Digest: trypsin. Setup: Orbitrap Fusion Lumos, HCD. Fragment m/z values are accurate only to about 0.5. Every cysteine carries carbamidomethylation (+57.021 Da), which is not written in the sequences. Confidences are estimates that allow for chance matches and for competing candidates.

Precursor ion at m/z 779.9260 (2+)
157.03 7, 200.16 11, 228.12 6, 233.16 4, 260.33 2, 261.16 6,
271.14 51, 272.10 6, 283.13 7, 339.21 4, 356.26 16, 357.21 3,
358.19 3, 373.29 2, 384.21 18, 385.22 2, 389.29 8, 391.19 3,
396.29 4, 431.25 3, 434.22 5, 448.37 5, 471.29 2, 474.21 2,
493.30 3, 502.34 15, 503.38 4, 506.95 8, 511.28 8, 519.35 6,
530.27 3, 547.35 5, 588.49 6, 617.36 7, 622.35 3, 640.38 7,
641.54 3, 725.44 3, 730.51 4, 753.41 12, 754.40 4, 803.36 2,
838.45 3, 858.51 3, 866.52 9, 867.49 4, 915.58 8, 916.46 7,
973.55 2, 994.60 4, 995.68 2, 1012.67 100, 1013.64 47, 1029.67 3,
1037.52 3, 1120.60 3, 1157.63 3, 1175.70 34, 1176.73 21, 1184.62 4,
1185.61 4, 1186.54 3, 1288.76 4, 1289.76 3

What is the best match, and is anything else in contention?
GVNIYPGQIDELLK - 99%

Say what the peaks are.
y9 (1012.67) | b3 (271.14) | y9 M+1 (1013.64) | y10 (1175.70) | y10 M+1 (1176.73) | b4 (384.21) | a4 or y3-NH3 (356.26) | y4 (502.34) | y8 (915.58) | y9^2+ (506.95) | b2 (157.03) | y5 (617.36) | y10^2+ (588.49) | a5 (519.35) | b5 (547.35) | y6 (730.51) | y4 M+1 (503.38) | y11 (1288.76) | y9-H2O (994.60) | y11 M+1 (1289.76) | y10-H2O (1157.63) | b5-NH3 (530.27) | y7 (858.51) | b11 (1186.54) | b4 M+1 (385.22) | y9-H2O M+1 (995.68) | y2 (260.33) | y3 (373.29)